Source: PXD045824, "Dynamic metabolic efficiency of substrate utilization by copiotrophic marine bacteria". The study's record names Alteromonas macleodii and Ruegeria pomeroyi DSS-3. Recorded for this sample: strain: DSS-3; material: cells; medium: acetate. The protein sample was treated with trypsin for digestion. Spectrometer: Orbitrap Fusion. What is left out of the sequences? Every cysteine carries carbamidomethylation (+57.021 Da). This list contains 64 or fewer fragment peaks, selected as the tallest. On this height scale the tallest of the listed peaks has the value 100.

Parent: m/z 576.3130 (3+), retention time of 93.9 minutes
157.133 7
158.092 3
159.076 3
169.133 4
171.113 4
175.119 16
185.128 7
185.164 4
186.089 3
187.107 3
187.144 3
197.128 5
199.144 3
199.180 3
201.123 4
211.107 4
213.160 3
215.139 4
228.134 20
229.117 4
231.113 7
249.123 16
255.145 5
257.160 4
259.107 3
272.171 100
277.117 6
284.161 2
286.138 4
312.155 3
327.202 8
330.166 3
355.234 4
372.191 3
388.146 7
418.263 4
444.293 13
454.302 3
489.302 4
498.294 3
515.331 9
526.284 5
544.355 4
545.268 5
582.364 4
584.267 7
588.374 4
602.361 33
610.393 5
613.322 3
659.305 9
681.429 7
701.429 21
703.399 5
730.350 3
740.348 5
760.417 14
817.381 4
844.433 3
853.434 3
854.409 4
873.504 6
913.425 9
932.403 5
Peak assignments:
175.119,y1 +R
444.293,y4 +GIV
515.331,y5 +A
602.361,y6 +S
701.429,y7 +V
215.139,b2 +IT
330.166,b3 +D
526.284,b5 +PV
613.322,b6 +S
913.425,b9 +GQD
158.092,y1-NH3
257.160,y2-NH3
197.128,b2-H2O
312.155,b3-H2O
187.144,a2
498.294,a5
284.161,PVS internal
388.146,SGQD internal
584.267,PVSGQD internal
Matches:
  ITDPVSGQDIVSAGIVR, probability 99%
Elemental formula: C74H127N21O26
Matched intensity: 31%
Cleavages seen: 10 of 16
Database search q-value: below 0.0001
Protein's organism: Ruegeria pomeroyi
Order not fixed by the main ion series: I1-T2, P4-V5, G7-D9, G14-V16